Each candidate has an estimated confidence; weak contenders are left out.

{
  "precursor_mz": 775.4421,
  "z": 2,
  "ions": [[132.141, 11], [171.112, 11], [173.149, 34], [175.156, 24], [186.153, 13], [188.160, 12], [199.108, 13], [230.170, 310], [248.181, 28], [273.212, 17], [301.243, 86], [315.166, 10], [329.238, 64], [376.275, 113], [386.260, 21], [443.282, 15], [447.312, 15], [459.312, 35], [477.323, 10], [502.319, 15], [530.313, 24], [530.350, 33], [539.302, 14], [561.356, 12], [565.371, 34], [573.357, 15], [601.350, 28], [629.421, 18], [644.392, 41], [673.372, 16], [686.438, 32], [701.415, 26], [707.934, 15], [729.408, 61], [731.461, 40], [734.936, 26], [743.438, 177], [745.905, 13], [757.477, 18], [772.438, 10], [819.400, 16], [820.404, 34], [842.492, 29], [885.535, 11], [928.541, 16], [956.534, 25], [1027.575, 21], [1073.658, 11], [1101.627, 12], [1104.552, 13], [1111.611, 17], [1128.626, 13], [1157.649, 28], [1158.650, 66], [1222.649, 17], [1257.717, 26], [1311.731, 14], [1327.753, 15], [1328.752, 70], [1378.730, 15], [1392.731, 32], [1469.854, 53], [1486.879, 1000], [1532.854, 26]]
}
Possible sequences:
* [+229.1629]-VGGSAQINAM[+15.9949]K[+229.1629] (99%)
Elemental formula: C60[13C]8H118N16[15N]2O20S | Explained intensity: 39% | Cleavages seen: 10 of 10 | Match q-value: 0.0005 | Source protein: ATP synthase subunit alpha (atpA, A0A2X2WY80) | Measured neutral mass: 1548.870 Da
Assignments:
- y1, 376.275
- b1, 329.238
- b2, 386.260
- b3, 443.282
- b4, 530.313
- b5, 601.350
- b6, 729.408
- b7, 842.492
- b8, 956.534
- b9, 1027.575
- y2-CH4SO, 459.312
- y3-CH4SO, 530.350
- y4-CH4SO, 644.392
- y5-CH4SO, 757.477
- y6-CH4SO, 885.535
- y10-CH4SO, 1157.649
- a1, 301.243
- a4, 502.319
- a5, 573.357
- a6, 701.415
- a8, 928.541
- precursor-CH4SO²⁺, 743.438
- tag ion, 230.170

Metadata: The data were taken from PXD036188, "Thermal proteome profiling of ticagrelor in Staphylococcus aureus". Sample origin: Staphylococcus aureus. Protein cleavage by trypsin. Measurements were performed with Q Exactive as the instrument.